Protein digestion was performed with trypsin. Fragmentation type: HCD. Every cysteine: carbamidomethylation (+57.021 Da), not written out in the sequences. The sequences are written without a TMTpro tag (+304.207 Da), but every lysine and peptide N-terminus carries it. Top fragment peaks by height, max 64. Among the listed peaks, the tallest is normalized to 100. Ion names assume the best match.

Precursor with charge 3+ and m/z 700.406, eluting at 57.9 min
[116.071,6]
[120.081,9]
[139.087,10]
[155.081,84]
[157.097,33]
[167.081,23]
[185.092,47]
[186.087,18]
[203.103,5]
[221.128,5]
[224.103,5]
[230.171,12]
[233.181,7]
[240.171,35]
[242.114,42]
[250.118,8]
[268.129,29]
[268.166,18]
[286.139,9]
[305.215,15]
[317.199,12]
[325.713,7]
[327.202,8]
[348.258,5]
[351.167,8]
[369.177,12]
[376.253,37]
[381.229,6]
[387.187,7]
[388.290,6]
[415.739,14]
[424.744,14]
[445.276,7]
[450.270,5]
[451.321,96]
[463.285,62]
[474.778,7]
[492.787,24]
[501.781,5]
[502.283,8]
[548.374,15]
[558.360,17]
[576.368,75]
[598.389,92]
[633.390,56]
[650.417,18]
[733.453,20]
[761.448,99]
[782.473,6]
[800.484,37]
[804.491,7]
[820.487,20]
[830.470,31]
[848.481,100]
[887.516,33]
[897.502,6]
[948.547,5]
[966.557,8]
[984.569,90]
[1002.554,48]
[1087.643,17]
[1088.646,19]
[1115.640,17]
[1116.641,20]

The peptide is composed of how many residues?
15 residues.

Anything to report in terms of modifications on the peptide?
No, none to report.

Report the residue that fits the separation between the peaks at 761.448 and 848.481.
Here the gap is 87.033, a match for serine (S) with its residue mass of 87.032.

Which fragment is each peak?
848.481: b6
761.448: b5
451.321: y1
598.389: y2
984.569: y6
155.081: internal PG
576.368: b3
463.285: b2
633.390: b4
1002.554: b8
185.092: internal SP
242.114: internal SPG
800.484: y4
376.253: b1
157.097: internal SP-CO
887.516: y5
830.470: b6-H2O
268.129: internal PST-H2O
492.787: y6 2+
167.081: internal SP-H2O
1116.641: b9 M+1
820.487: a6
733.453: a5
1088.646: a9 M+1
268.166: internal PGL
186.087: internal GQ
1087.643: a9
558.360: b3-H2O
1115.640: b9
548.374: a3
305.215: cleaved tag
286.139: internal PST
120.081: imm. F
966.557: y6-H2O
445.276: b2-H2O
387.187: internal PSTT
782.473: y4-H2O
224.103: internal SPG-H2O
348.258: a1
203.103: internal TT

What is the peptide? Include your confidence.
ASIGQSPGLPSTTFK (99%)

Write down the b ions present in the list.
b1, b2, b3, b4, b5, b6, b8 and b9.

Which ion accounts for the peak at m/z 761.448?
The peak at m/z 761.448 is the ion b5, which here means the first 5 residues (ASIGQ), charge 1+.

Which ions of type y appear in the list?
y1, y2, y4, y5 and y6.

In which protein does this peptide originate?
Regulation of nuclear pre-mRNA domain-containing protein 2 (RPRD2, Q5VT52), residues 609 to 623.